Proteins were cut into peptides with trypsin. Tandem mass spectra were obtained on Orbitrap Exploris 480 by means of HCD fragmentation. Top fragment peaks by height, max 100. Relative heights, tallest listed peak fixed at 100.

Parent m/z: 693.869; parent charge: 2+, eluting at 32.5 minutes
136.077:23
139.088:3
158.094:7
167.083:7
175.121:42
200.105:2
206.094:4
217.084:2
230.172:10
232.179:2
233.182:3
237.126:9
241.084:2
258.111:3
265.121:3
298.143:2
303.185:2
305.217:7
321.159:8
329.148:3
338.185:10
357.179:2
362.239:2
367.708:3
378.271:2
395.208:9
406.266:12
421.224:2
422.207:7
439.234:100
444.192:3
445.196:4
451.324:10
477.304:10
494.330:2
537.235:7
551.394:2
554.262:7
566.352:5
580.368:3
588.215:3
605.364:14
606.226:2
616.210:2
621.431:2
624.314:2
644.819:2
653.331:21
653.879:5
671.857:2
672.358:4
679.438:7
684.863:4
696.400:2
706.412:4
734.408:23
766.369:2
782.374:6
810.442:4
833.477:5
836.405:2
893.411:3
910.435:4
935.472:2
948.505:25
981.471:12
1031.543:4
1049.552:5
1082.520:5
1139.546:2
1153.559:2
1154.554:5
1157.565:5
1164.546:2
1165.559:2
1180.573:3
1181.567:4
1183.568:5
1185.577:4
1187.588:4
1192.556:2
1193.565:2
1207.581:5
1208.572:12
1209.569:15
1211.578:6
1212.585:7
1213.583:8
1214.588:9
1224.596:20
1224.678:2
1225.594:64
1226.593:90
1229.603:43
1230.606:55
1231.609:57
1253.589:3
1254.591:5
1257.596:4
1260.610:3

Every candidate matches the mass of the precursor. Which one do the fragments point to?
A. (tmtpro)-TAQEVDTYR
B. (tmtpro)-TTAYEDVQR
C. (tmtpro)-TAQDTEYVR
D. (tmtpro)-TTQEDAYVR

A. A count of matched b and y ions gives 15 for A, 4 for B, 8 for C and 4 for D.

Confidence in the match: near certain
Peak identities:
y3	439.234
y1	175.121
b6	948.505
immonium Y	136.077
b4	734.408
y5	653.331
b3	605.364
b1	406.266
y8	981.471
b2	477.304
y2	338.185
y2-NH3	321.159
intact tag	305.217
y4-NH3	537.235
y3-NH3	422.207
y1-NH3	158.094
y4	554.262
y6	782.374
b7	1049.552
b5	833.477
precursor-H2O^2	684.863
a4	706.412
internal EVDT	445.196
y7	910.435
b7-H2O	1031.543
internal AQE	329.148
y7-NH3	893.411
y3-H2O	421.224
a1	378.271
internal QEV	357.179